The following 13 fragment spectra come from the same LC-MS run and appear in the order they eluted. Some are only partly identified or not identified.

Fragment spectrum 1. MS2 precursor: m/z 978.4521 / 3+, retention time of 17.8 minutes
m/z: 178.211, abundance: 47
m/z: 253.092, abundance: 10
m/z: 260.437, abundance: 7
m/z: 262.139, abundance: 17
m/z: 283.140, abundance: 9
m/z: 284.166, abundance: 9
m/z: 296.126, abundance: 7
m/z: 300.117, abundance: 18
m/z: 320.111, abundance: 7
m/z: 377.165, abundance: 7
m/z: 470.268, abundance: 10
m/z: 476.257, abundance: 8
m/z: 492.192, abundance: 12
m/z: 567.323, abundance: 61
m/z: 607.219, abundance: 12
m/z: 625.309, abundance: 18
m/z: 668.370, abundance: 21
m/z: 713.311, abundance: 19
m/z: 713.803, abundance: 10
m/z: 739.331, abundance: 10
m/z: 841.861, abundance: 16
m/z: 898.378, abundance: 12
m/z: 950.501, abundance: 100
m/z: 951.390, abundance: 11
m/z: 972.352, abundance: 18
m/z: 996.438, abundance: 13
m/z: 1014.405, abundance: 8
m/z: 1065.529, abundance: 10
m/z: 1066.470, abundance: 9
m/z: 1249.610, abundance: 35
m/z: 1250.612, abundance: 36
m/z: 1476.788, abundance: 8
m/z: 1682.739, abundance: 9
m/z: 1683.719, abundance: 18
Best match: AGEPGSDRPEPTESSGQPSDPGQTPPPTR via the M+2 peak
Confidence: 90%
Peak identities:
470.27,y4
567.32,y5
284.17,y5 2+
668.37,y6
950.50,y9
1065.53,y10
1249.61,y12
625.31,y12 2+
996.44,b10
841.86,b17 2+
377.17,b8-NH3 2+
283.14,GQP internal
300.12,PSD internal
1250.61,y12 isotope

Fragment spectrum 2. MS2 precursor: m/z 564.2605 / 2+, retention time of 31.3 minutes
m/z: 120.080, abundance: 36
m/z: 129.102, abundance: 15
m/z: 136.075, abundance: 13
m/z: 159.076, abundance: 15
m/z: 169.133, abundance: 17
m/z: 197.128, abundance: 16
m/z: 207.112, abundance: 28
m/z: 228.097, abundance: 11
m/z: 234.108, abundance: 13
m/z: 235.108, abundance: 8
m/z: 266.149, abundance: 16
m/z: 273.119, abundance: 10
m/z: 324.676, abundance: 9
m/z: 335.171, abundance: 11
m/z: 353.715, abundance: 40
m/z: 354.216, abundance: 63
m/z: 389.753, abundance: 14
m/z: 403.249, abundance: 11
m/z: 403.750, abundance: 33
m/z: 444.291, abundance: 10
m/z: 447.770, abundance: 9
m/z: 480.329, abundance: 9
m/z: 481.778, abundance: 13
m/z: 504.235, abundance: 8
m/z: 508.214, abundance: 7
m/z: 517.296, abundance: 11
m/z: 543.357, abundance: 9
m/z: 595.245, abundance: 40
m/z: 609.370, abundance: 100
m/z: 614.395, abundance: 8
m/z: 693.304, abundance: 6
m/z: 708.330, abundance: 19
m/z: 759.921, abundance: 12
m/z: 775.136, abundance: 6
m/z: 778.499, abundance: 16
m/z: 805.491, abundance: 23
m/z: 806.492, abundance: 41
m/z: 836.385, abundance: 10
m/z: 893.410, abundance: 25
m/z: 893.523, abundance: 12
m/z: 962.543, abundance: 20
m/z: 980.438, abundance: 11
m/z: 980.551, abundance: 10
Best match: FSGGAISW[Dioxidation]DR
Confidence: 80%
Runners-up: something unlisted (prob. 20%)
Peak identities:
508.21,y3
595.25,y4
708.33,y5
836.39,y7
893.41,y8
980.44,y9
235.11,b2
273.12,y2-NH3
207.11,a2
120.08,immonium F

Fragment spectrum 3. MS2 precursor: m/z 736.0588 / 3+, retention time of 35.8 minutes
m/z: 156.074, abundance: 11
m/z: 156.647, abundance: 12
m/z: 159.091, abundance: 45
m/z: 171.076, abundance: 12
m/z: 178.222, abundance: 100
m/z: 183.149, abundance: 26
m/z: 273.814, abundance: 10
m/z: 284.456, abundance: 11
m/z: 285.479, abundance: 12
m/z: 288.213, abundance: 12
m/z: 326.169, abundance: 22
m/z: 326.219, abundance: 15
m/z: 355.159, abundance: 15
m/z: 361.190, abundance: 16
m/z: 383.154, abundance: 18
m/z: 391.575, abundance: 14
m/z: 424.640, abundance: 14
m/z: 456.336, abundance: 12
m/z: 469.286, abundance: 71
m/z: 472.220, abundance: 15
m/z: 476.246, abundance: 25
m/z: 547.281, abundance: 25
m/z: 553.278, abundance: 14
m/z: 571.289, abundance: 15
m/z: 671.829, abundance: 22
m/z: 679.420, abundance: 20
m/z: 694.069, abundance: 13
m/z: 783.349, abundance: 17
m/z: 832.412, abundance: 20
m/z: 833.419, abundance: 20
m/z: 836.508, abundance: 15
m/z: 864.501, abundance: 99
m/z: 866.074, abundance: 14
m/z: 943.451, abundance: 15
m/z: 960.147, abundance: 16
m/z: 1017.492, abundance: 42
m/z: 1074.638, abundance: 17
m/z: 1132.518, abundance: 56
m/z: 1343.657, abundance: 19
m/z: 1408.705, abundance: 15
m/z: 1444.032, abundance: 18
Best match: RVVNPLGQPIDGQGDIAAETR
Confidence: 90%
Peak identities:
476.25,y4
547.28,y5
832.41,y8
1017.49,y10
1132.52,y11
671.83,y13 2+
469.29,b4
679.42,b6
864.50,b8
1074.64,b10
943.45,y9-NH3
472.22,y9-NH3 2+
836.51,a8
326.17,PID internal
833.42,y8 isotope

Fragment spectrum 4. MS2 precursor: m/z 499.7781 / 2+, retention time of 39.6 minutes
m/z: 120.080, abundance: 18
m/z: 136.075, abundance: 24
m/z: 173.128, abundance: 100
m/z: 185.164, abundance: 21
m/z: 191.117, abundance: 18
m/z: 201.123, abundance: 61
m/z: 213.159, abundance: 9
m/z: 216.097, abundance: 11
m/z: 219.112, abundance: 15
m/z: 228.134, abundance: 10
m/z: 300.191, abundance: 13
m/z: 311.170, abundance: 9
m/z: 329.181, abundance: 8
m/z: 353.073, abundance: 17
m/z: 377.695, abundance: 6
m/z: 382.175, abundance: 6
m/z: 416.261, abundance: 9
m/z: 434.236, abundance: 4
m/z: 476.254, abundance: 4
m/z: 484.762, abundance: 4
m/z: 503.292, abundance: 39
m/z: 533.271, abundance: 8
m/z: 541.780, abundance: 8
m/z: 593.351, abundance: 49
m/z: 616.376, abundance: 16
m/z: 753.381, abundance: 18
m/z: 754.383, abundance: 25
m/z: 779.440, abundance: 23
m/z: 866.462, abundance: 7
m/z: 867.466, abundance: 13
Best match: FAYLSGALR via the M+1 peak
Confidence: 99%
Peak identities:
416.26,y4
503.29,y5
616.38,y6
779.44,y7
219.11,b2
382.18,b3
191.12,a2
216.10,SGA internal
329.18,LSGA internal
120.08,immonium F
136.08,immonium Y

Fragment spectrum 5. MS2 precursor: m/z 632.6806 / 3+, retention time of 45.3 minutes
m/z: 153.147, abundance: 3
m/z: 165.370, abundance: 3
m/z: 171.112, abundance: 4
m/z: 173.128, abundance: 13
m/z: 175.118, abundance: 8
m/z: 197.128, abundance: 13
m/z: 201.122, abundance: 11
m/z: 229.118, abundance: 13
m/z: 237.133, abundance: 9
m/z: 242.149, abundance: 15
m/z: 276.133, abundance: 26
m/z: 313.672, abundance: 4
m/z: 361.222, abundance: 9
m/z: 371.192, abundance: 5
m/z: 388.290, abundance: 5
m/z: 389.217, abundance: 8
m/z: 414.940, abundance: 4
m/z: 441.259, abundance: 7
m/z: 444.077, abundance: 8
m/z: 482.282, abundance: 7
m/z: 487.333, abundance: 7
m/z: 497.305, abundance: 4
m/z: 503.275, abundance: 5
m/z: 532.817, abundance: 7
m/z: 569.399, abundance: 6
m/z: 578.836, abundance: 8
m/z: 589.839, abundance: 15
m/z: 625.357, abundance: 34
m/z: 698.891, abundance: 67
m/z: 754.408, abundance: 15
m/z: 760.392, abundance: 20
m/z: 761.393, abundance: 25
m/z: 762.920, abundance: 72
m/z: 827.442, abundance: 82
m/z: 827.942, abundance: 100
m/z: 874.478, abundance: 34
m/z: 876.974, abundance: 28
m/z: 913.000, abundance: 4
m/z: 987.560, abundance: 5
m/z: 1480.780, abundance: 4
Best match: AAVEQFANALRLEVAHR via the M+1 peak
Confidence: 99%
Peak identities:
175.12,y1
482.28,y4
532.82,y9 2+
589.84,y10 2+
625.36,y11 2+
698.89,y12 2+
762.92,y13 2+
827.44,y14 2+
876.97,y15 2+
242.15,b3
371.19,b4
754.41,y13-NH3 2+
171.11,AV internal
201.12,VE-CO internal
229.12,VE internal
276.13,QF internal
827.94,y14 2+ isotope

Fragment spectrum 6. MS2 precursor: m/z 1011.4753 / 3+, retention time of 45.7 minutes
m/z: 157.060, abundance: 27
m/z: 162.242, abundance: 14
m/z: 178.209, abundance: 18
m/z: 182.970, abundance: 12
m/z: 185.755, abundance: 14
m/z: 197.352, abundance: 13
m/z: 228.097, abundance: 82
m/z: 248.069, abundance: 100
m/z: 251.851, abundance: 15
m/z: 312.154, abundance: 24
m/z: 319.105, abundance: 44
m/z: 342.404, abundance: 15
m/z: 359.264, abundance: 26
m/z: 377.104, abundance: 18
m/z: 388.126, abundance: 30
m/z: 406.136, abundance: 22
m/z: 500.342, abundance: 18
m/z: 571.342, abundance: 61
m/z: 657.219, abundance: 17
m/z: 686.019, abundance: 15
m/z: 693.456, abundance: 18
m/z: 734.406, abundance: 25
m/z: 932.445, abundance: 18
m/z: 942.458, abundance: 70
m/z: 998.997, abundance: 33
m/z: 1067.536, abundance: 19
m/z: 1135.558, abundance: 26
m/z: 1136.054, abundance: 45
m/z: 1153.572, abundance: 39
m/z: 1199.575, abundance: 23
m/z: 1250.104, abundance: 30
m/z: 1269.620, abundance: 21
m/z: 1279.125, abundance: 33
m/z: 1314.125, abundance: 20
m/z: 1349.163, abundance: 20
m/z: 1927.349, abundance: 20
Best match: SC[Carbamidomethyl]ASAGTQC[Carbamidomethyl]LISGWGNTKSSGTSYPDVLK
Confidence: 90%
Peak identities:
359.26,y3
571.34,y5
734.41,y6
1153.57,y11
942.46,y18 2+
999.00,y19 2+
1135.56,y21 2+
1199.58,y22 2+
1250.10,y23 2+
1314.13,y25 2+
248.07,b2
319.11,b3
406.14,b4
1269.62,y24-H2O 2+
1349.16,y26-NH3 2+
388.13,b4-H2O
312.15,PDV internal
1136.05,y21 2+ isotope

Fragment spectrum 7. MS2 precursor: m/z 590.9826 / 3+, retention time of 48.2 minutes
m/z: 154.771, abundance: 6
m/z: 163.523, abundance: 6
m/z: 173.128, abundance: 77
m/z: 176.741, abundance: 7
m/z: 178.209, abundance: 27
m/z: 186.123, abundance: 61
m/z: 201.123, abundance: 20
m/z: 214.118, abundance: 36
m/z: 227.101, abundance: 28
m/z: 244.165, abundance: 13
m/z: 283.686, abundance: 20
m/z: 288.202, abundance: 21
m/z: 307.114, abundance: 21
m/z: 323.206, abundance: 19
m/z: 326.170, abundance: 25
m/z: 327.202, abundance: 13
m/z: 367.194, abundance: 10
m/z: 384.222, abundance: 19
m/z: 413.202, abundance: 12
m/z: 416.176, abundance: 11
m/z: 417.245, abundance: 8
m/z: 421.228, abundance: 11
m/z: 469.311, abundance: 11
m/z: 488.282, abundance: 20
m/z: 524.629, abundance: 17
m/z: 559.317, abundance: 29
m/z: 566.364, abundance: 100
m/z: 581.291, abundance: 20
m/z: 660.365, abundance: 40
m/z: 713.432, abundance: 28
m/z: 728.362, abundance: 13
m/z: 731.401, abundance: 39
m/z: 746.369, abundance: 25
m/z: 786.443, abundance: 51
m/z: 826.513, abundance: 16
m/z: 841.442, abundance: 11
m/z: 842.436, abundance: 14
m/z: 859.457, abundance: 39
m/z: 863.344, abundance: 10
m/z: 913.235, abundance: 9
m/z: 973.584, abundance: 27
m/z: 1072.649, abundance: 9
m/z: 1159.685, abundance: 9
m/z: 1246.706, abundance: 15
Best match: [Carbamidomethyl]-GVLGIGADTAQATAAELR
Confidence: 70%
Runners-up: something unlisted (prob. 30%)
Peak identities:
288.20,y2
417.25,y3
488.28,y4
559.32,y5
660.37,y6
731.40,y7
859.46,y8
214.12,b2
327.20,b3
384.22,b4
841.44,b9
842.44,y8-NH3
421.23,y8-H2O 2+
186.12,a2
416.18,DTAQ internal

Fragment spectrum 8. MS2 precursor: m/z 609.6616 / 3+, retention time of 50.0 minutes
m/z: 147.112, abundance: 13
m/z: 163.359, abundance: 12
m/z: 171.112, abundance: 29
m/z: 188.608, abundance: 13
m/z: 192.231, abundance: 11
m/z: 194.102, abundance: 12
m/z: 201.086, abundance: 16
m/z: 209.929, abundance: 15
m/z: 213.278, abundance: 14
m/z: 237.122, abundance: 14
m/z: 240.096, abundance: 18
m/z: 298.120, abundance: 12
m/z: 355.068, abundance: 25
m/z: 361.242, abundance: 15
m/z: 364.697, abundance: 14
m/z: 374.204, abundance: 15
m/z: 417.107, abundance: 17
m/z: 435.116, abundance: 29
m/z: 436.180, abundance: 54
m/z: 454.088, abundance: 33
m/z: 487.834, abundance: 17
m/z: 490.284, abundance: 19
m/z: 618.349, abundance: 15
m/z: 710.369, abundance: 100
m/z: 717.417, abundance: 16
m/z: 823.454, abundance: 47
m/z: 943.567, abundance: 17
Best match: AVFTSLQQQIGYETIK via the M+1 peak
Confidence: 90%
Peak identities:
147.11,y1
361.24,y3
490.28,y4
710.37,y6
823.45,y7
171.11,b2

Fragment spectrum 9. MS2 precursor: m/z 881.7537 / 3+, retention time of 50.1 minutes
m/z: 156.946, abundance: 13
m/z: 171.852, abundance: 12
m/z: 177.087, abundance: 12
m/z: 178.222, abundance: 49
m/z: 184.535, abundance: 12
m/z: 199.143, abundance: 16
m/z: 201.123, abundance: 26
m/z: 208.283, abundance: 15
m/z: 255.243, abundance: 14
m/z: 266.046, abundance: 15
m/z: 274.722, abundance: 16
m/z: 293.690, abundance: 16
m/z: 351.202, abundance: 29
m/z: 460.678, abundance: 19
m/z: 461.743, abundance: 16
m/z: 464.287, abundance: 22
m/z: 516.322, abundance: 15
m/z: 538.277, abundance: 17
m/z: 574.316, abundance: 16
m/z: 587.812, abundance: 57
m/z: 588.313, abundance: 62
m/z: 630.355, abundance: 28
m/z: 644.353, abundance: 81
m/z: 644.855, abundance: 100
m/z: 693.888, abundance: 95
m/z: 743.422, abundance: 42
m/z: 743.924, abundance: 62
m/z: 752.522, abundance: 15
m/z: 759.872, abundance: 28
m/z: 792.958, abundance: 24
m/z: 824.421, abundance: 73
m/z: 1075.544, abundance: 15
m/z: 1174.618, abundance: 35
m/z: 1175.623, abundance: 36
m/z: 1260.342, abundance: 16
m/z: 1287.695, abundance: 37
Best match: unidentified

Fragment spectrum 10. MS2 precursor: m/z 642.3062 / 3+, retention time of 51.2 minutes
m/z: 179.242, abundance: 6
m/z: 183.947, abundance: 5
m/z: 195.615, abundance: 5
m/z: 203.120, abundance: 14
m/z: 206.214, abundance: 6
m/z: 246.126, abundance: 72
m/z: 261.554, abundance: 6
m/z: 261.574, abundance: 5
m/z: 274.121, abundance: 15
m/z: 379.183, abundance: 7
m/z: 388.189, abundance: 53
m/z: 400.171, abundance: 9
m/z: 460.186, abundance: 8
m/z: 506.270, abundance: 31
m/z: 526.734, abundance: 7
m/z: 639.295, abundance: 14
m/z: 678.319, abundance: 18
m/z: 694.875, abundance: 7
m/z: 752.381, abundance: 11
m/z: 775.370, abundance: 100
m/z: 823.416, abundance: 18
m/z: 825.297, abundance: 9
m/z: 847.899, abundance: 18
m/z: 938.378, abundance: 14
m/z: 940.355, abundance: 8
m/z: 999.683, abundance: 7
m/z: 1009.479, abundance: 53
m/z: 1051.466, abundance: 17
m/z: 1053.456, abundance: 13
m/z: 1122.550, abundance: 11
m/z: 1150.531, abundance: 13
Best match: MVEEQEGILVPGDSPFR plus a sodium ion in place of a proton (+21.982 Da), site not determined
Confidence: 40%
Runners-up: something unlisted (prob. 60%)
Peak identities:
506.27,y4
678.32,y6
775.37,y7
388.19,y7 2+
847.90,y15 2+
825.30,b7
938.38,b8
1051.47,b9
1150.53,b10
379.18,y7-H2O 2+
203.12,a2

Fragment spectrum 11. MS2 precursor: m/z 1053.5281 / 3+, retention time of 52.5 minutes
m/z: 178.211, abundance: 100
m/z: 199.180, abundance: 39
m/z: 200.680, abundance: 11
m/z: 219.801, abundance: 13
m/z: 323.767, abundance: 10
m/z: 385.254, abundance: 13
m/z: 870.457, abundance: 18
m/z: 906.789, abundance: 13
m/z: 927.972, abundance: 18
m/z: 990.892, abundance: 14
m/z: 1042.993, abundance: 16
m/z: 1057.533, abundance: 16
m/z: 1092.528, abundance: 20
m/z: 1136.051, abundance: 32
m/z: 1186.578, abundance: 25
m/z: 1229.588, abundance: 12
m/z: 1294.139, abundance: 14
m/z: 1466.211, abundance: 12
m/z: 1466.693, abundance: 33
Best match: LITDETLTSVDDDRIVAAGDC[Carbamidomethyl]ASPSGIPLR via the M+1 peak
Confidence: 90%
Peak identities:
385.25,y3
1057.53,y10
1229.59,y12
870.46,y17 2+
927.97,y18 2+
1042.99,y20 2+
1092.53,y21 2+
1136.05,y22 2+
1186.58,y23 2+
1466.21,y28 2+
199.18,a2

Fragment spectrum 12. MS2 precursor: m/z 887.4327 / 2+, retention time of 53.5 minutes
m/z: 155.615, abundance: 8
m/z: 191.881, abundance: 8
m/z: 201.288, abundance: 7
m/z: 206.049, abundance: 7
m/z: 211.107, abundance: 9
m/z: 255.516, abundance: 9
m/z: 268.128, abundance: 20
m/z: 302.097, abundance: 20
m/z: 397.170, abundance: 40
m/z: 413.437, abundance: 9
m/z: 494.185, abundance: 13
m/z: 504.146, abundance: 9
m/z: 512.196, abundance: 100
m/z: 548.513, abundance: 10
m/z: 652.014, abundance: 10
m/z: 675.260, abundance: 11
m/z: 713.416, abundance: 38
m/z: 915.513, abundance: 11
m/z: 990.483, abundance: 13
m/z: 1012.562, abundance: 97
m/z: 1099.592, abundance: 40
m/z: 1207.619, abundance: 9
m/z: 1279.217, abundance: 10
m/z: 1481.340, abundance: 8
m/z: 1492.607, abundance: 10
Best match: IN[Ammonia-loss]GEDYSPTTPDALVAK
Confidence: 70%
Runners-up: something unlisted (prob. 30%)
Peak identities:
713.42,y7
915.51,y9
1012.56,y10
1099.59,y11
211.11,b2
268.13,b3
397.17,b4
512.20,b5
675.26,b6
494.19,b5-H2O
302.10,GED internal

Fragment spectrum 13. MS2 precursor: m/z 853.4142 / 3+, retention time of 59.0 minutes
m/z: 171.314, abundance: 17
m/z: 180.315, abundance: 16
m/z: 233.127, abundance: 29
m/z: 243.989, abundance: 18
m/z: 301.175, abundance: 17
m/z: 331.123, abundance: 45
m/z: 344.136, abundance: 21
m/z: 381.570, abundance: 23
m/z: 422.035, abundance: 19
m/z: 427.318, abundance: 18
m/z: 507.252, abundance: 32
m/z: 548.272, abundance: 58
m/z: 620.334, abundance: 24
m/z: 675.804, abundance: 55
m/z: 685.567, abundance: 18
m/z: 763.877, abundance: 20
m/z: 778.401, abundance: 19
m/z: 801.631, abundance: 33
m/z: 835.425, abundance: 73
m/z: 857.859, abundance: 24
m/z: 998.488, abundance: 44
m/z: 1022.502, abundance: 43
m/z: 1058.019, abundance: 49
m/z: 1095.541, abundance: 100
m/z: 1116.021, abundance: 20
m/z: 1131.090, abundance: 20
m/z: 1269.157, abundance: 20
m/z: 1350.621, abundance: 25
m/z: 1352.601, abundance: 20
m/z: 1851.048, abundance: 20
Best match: ASGDIATVANAELDLPYGSALTSSGR plus a sodium ion in place of a proton (+21.982 Da), site not determined
Confidence: 40%
Runners-up: something unlisted (prob. 60%)
Peak identities:
507.25,y5
620.33,y6
778.40,y8
835.43,y9
998.49,y10
1095.54,y11
548.27,y11 2+
1022.50,y20 2+
1058.02,y21 2+
331.12,b4
1350.62,b14

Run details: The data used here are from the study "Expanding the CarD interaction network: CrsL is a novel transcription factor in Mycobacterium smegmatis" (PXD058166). The specimen is from Mycolicibacterium smegmatis. The proteins were cleaved with trypsin. The spectra come from Orbitrap Fusion Lumos, and fragmentation was by HCD.